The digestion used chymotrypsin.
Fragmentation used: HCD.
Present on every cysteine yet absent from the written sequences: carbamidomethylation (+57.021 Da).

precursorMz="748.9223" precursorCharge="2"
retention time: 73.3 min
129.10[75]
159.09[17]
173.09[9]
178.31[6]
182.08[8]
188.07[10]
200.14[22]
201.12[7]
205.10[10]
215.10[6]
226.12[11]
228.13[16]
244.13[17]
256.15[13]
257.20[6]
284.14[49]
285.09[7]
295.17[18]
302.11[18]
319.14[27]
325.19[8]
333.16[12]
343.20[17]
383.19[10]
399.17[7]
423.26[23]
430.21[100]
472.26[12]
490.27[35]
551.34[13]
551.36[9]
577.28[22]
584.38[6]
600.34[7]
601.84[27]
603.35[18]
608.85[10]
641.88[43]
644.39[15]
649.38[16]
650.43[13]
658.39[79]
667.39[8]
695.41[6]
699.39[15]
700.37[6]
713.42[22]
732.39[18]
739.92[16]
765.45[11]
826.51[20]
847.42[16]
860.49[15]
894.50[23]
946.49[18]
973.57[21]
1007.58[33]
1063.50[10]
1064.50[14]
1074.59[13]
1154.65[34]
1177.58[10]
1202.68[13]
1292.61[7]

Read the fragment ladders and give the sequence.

The 2+ precursor at m/z 748.9223 corresponds to a neutral mass of 1495.830 Da.

Reading the y ions from the C-terminus, with water plus a proton (19.018) as the start:
y1 182.08: +163.06 = Y
y2 295.17: +113.09 = L/I
y3 423.26: +128.09 = K
y4 551.36: +128.10 = K
y5 650.43: +99.07 = V
y6 765.45: +115.02 = D
y7 894.50: +129.05 = E
y8 1007.58: +113.08 = L/I
y9 1154.65: +147.07 = F
From the last y ion to the intact peptide (MH+): 342.19 = a gap that could be R + W

b-ion series, N-terminus onward, starting at 1.007 (a proton):
b2 215.10: +214.09 = a gap that could be D + V
b3 343.20: +128.10 = K
b4 490.27: +147.07 = F
b5 603.35: +113.08 = L/I
b6 732.39: +129.04 = E
b7 847.42: +115.03 = D
b8 946.49: +99.07 = V
b9 1074.59: +128.10 = K
b10 1202.68: +128.09 = K
Difference between MH+ less water and the last b ion: 276.15 = a gap that could be L/I + Y

From these steps alone: <214.09>KFLEDVKKLY. L stands for leucine or isoleucine, which have the same mass.

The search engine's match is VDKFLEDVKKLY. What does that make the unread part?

The gap of 214.09 is VD, calculated 214.095.
Calculated mass 1495.829 Da; observed 1495.830 Da.

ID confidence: 99%
Annotation:
* 182.08 = y1
* 215.10 = b2
* 244.13 = int(DK)
* 257.20 = int(KK)
* 295.17 = y2
* 325.19 = b3-H2O
* 343.20 = b3
* 423.26 = y3
* 472.26 = b4-H2O
* 490.27 = b4
* 551.36 = y4
* 601.84 = b10++
* 603.35 = b5
* 641.88 = y10++
* 649.38 = b11-H2O++
* 650.43 = y5
* 658.39 = b11++
* 699.39 = y11++
* 732.39 = b6
* 739.92 = prec-H2O++
* 765.45 = y6
* 847.42 = b7
* 894.50 = y7
* 946.49 = b8
* 1007.58 = y8
* 1074.59 = b9
* 1154.65 = y9
* 1202.68 = b10